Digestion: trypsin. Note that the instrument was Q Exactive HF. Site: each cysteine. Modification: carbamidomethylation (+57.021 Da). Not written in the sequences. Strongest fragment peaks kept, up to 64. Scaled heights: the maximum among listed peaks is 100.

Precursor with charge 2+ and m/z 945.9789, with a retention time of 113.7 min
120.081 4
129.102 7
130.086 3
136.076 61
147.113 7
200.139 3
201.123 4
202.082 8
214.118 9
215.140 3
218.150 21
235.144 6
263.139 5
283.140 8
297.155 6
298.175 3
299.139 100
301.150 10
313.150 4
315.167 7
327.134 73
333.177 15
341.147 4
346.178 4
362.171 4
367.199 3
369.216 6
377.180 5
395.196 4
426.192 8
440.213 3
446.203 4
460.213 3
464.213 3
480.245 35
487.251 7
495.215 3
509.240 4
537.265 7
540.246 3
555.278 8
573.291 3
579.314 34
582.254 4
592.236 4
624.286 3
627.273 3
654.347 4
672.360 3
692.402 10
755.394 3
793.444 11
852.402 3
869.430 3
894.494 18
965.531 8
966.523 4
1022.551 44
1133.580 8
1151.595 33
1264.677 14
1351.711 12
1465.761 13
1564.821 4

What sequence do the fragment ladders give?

Precursor m/z 945.9789 at 2+ works out to 1889.943 Da neutral mass.

y series | from C-terminus | start H2O + H+ (19.018):
y1 147.113: +128.095 = K
y2 218.150: +71.037 = A
y3 333.177: +115.027 = D
y4 480.245: +147.068 = F
y5 579.314: +99.069 = V
y6 692.402: +113.088 = L/I
y7 793.444: +101.042 = T
y8 894.494: +101.050 = T
y9 965.531: +71.037 = A
y10 1022.551: +57.020 = G
y11 1151.595: +129.044 = E
y12 1264.677: +113.082 = L/I
y13 1351.711: +87.034 = S
y14 1465.761: +114.050 = N
y15 1564.821: +99.060 = V
Between the last y ion and the whole peptide (MH+): 326.13 = maybe Y + Y

Start at 1.007 (a proton) and follow the b series from the N-terminus:
b2 327.134: +326.127 = maybe Y + Y
b4 540.246: +213.112 = a gap that fits G + R, or N + V (order open)
b5 627.273: +87.027 = S

What the steps support is [326.127]VNSLEGATTLVFDAK; they leave the rest open. Leu and Ile weigh the same, so both are written L.

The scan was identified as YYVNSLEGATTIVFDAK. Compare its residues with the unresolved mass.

The gap of 326.127 is YY, calculated 326.127.
The peptide's calculated mass is 1889.941 Da.

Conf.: 0.99
Fragment assignments: 120.081 [F immonium]; 129.102 [y1-H2O]; 130.086 [y1-NH3]; 136.076 [Y immonium]; 147.113 [y1]; 200.139 [y2-H2O]; 201.123 [y2-NH3]; 202.082 [internal-NS]; 214.118 [internal-VN]; 215.140 [internal-TI]; 218.150 [y2]; 235.144 [internal-YV-CO]; 263.139 [internal-YV]; 283.140 [internal-VNS-H2O]; 299.139 [a2]; 301.150 [internal-VNS]; 315.167 [y3-H2O]; 327.134 [b2]; 333.177 [y3]; 362.171 [internal-VFD]; 377.180 [internal-YVN]; 464.213 [internal-YVNS]; 480.245 [y4]; 540.246 [b4]; 579.314 [y5]; 627.273 [b5]; 692.402 [y6]; 793.444 [y7]; 894.494 [y8]; 965.531 [y9]; 1022.551 [y10]; 1133.580 [y11-H2O]; 1151.595 [y11]; 1264.677 [y12]; 1351.711 [y13]; 1465.761 [y14]; 1564.821 [y15]